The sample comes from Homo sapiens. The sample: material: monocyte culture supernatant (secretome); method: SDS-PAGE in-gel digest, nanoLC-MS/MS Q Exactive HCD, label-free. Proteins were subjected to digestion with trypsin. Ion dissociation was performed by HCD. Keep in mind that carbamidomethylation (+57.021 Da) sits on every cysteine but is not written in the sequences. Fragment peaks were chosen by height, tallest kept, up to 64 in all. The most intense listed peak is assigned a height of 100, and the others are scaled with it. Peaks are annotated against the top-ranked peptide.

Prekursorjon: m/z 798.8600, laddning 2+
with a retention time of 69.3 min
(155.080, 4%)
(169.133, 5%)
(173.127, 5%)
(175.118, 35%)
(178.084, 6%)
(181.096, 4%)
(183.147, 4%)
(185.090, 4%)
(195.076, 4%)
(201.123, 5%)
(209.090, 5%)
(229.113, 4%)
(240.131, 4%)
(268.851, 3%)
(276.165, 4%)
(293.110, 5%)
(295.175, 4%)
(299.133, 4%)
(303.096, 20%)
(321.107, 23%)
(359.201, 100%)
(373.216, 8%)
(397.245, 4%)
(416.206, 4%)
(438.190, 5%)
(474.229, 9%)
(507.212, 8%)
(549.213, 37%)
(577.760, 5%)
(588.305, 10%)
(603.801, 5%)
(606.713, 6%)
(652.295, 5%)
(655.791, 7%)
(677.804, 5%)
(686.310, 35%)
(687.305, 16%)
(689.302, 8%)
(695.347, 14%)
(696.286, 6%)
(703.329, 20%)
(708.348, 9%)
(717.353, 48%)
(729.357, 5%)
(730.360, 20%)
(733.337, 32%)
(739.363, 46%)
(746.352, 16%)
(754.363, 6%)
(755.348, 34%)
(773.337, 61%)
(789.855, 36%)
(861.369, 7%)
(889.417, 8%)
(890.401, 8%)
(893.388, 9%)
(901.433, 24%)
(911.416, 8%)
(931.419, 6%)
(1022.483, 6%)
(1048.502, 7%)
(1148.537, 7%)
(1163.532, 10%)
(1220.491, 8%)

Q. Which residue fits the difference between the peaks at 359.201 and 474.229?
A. With a residue mass of 115.027, aspartate (D) matches the gap of 115.028.

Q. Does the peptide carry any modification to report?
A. Yes, this peptide has acetylation on the N-terminus.

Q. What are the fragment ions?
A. 175.118: y(1) +R; 359.201: y(3) +PS; 474.229: y(4) +D; 686.310: y(6) +PD; 773.337: y(7) +S; 901.433: y(8) +K; 1048.502: y(9) +F; 1163.532: y(10) +D; 321.107: b(2) +(+42.01)-YD; 549.213: b(4) +LD; 696.286: b(5) +F; 911.416: b(7) +KS; 303.096: b(2)-H2O; 893.388: b(7)-H2O; 1220.491: b(10)-H2O; 178.084: a(1); 293.110: a(2); 789.855: precursor-H2O(2+); 185.090: internal-SP

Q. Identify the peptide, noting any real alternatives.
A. (+42.01)-YDLDFKSPDDPSR - 0.99